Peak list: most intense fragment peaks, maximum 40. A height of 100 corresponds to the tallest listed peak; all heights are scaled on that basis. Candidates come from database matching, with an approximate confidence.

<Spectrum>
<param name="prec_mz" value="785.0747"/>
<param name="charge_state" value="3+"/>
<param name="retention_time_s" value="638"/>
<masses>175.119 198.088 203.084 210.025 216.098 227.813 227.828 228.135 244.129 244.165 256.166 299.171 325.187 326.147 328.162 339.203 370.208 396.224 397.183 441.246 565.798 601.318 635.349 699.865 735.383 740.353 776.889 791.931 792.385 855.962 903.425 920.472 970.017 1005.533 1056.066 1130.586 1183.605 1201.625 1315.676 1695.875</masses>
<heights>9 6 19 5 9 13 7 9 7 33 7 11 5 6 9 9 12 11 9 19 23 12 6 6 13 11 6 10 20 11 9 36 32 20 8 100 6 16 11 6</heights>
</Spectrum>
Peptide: GANTAVEQIAEARESGNLANLPK
ID confidence: fairly high, 90%
Calculated mass: 2352.2034 Da
Mass error: -0.5 ppm
Bond coverage: 10 of 22
Neutral mass: 2352.202 Da
Residues whose order the peaks leave open: G1-N3, A12-L21, P22-K23
Interpreted peaks: y17++ 920.472, y2 244.165, y18++ 970.017, y19++ 1005.533, y14++ 735.383, internal ANLP 396.224, y16++ 855.962, internal NLA 299.171, y15++ 791.931, b5-H2O 397.183, y20++ 1056.066, y12++ 635.349, b4-H2O 326.147, y13++ 699.865, internal NLP 325.187

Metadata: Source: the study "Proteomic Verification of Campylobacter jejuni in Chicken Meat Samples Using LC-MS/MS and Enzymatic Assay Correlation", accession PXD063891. Colonies lysed in urea or SDS loading buffer with heat, short SDS-PAGE stacking into one band, in-gel trypsin digestion, desalting; nanoLC C18 20-min gradient, Orbitrap Exploris 240 positive mode DDA. The sample was digested using trypsin. Run on Orbitrap Exploris 240.